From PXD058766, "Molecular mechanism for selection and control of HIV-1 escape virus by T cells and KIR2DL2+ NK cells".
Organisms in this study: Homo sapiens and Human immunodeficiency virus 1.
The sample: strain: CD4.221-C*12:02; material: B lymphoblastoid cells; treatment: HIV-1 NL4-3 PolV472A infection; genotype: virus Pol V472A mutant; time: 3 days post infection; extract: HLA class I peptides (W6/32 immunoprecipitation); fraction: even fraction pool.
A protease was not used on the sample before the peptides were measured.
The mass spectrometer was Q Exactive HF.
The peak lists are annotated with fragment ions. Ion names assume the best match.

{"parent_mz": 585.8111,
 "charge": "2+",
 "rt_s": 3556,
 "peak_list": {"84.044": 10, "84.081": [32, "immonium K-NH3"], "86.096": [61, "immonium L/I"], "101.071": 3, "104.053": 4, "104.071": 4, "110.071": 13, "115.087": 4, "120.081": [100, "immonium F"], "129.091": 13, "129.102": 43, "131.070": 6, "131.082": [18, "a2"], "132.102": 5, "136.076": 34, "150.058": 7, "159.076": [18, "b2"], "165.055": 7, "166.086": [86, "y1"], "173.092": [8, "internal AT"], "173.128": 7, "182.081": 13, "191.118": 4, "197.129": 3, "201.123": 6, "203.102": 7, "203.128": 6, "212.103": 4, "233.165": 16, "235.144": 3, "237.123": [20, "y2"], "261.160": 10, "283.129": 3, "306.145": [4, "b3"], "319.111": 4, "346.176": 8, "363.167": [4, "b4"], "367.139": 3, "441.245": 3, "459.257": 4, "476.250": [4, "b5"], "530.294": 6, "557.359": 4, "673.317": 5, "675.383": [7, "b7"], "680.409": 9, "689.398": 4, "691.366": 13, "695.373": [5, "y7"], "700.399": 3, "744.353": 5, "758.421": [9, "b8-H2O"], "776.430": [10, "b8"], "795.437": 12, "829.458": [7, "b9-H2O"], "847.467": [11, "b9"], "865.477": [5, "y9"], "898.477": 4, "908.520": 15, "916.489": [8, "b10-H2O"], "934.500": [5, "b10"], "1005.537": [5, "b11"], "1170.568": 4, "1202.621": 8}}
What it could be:
1. SAFGLKATASAF	firm
Chemical formula: C54H83N13O16; Precursor mass error: -0.4 ppm; Bonds covered: 9 of 11; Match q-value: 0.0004; Order taken from the database: S1-A2, K6-A7